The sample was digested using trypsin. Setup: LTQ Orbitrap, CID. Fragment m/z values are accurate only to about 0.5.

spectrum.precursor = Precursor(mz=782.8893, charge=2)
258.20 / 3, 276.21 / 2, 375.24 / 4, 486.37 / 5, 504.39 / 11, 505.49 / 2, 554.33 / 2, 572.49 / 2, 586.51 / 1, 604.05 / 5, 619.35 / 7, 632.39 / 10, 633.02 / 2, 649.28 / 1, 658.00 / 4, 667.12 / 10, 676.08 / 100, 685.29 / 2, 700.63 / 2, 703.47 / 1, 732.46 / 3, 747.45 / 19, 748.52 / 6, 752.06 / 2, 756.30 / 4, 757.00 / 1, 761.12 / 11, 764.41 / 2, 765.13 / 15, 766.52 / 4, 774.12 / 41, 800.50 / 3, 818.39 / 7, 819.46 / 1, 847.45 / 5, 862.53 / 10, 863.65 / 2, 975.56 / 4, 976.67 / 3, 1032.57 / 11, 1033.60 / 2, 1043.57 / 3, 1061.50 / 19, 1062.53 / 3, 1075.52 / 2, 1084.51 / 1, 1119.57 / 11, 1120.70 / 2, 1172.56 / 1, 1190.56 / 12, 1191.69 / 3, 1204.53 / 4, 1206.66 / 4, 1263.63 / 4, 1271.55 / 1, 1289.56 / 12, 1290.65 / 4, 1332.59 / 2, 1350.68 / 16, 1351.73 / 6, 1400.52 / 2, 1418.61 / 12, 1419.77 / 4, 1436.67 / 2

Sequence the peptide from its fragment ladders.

The precursor, m/z 782.8893 with charge state 2+, has neutral mass 1563.764 Da.

y ladder (C-terminus first), start = water + proton (19.018):
y2 276.21: +257.19 = a gap (could be A + W, or E + K/Q, or R + T, in either order)
y3 375.24: +99.03 = V
y4 504.39: +129.15 = E
y5 619.35: +114.96 = D
y6 747.45: +128.10 = K/Q
y7 862.53: +115.08 = D
y8 975.56: +113.03 = L/I
y9 1032.57: +57.01 = G
y10 1119.57: +87.00 = S
y11 1206.66: +87.09 = S
y12 1263.63: +56.97 = G
y13 1350.68: +87.05 = S
Final y -> MH+: 214.09 = a gap (could be D + V, or L/I + T, in either order)

b series (read from the N-terminus; start 1.007, a proton):
b 703.47: +702.46 = residues left unassigned
b 818.39: +114.92 = D
b 1061.50: +243.11 = a gap (could be D + K/Q, or E + N, or G + W, or R + S, in either order)
b 1190.56: +129.06 = E
b 1289.56: +99.00 = V
b 1418.61: +129.05 = E
Last b ion to MH+ minus water: 128.15 = K/Q

Putting the steps together: {214.09}SGSSGLD(K/Q)DEVE(K/Q). This is not a full sequence. Mass does not tell L from I, so L stands for either.

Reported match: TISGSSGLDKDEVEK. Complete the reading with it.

TI accounts for the 214.09 gap (calc. 214.132).
Whole peptide: calculated 1563.763 Da, measured 1563.764.

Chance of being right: 99%
Interpreted peaks: 676.08 -> y(13) 2+, 774.12 -> prec-H2O 2+, 747.45 -> y(6), 1061.50 -> b(11), 1350.68 -> y(13), 1418.61 -> b(14), 1289.56 -> b(13), 1190.56 -> b(12), 1032.57 -> y(9), 1119.57 -> y(10), 504.39 -> y(4), 667.12 -> y(13)-H2O 2+, 862.53 -> y(7), 632.39 -> y(12) 2+, 818.39 -> b(9), 619.35 -> y(5), 1351.73 -> y(13) isotope, 748.52 -> y(6) isotope, 604.05 -> y(11) 2+, 486.37 -> y(4)-H2O, 1419.77 -> b(14) isotope, 1206.66 -> y(11), 1290.65 -> b(13) isotope, 975.56 -> y(8), 1263.63 -> y(12), 375.24 -> y(3), 1062.53 -> b(11) isotope, 258.20 -> y(2)-H2O, 976.67 -> y(8) isotope, 800.50 -> b(9)-H2O, 732.46 -> y(14) 2+, 1043.57 -> b(11)-H2O, 1191.69 -> b(12) isotope, 1332.59 -> y(13)-H2O, 863.65 -> y(7) isotope, 276.21 -> y(2), 1120.70 -> y(10) isotope, 505.49 -> y(4) isotope, 703.47 -> b(8), 1172.56 -> b(12)-H2O, 819.46 -> b(9) isotope